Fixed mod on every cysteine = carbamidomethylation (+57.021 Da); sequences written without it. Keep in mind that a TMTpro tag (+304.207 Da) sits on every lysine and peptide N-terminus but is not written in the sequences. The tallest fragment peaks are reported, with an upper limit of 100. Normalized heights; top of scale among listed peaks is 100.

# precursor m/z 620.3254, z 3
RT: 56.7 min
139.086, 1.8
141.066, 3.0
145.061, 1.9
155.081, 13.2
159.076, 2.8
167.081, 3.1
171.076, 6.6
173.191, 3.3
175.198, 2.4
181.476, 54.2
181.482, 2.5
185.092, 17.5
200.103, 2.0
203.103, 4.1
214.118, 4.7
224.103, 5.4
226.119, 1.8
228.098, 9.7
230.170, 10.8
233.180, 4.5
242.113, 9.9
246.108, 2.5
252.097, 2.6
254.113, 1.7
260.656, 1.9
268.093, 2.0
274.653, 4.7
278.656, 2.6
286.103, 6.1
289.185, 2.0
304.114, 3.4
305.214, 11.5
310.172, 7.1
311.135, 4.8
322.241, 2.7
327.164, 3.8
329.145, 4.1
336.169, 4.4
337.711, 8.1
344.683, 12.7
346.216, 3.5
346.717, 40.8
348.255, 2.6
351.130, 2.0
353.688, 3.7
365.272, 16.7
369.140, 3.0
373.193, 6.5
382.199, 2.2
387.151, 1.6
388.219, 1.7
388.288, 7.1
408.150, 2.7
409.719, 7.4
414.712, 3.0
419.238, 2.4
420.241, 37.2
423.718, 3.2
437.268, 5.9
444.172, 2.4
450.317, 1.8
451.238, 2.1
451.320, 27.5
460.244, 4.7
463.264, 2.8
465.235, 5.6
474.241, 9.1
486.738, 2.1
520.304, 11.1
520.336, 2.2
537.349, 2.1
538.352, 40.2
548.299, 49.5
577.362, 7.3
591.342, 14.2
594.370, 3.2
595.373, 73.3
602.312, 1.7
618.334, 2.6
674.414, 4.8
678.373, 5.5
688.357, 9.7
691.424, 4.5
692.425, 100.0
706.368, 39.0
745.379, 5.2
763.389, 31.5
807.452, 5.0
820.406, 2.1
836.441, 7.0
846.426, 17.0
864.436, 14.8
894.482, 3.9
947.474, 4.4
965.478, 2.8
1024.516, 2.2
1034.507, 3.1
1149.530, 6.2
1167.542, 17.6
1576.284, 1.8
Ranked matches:
#1 DQASGTTSDPGSK (almost certain)
Mods: only the fixed ones | Chemical formula: C64[13C]14H129N17[15N]4O30 | From protein: Membrane-associated phosphatidylinositol transfer protein 2 (Pitpnm2, Q6ZPQ6) | Protein's organism: Mus musculus | Measured neutral mass: 1857.954 Da | Order not fixed by the main ion series: A3-S4
Annotation: 451.320 is y1, 538.352 is y2, 595.373 is y3, 692.425 is y4, 346.717 is y4²⁺, 807.452 is y5, 894.482 is y6, 420.241 is b1, 548.299 is b2, 706.368 is b4, 763.389 is b5, 864.436 is b6, 965.478 is b7, 1167.542 is b9, 520.336 is y2-H2O, 577.362 is y3-H2O, 289.185 is y3-H2O²⁺, 674.414 is y4-H2O, 337.711 is y4-H2O²⁺, 602.312 is b3-NH3, 688.357 is b4-H2O, 745.379 is b5-H2O, 846.426 is b6-H2O, 947.474 is b7-H2O, 1034.507 is b8-H2O, 1149.530 is b9-H2O, 520.304 is a2, 591.342 is a3, 678.373 is a4, 836.441 is a6, 141.066 is int(AS-H2O), 145.061 is int(SG), 155.081 is int(PG), 159.076 is int(AS), 185.092 is int(TT-H2O), 200.103 is int(QA), 203.103 is int(TT), 224.103 is int(PGS-H2O), 228.098 is int(SGT-H2O), 242.113 is int(PGS), 246.108 is int(SGT), 286.103 is int(TSD-H2O), 304.114 is int(TSD), 305.214 is tag ion

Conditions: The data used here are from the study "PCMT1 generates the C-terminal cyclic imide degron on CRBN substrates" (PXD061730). Species in the dataset: Homo sapiens and Mus musculus. Sample conditions: run type: fraction series; material: hippocampus; tmt channels: wild type and Crbn knockout mice (4 each); fraction: 10. Protein digestion was performed with trypsin. Acquired on Orbitrap Eclipse with HCD.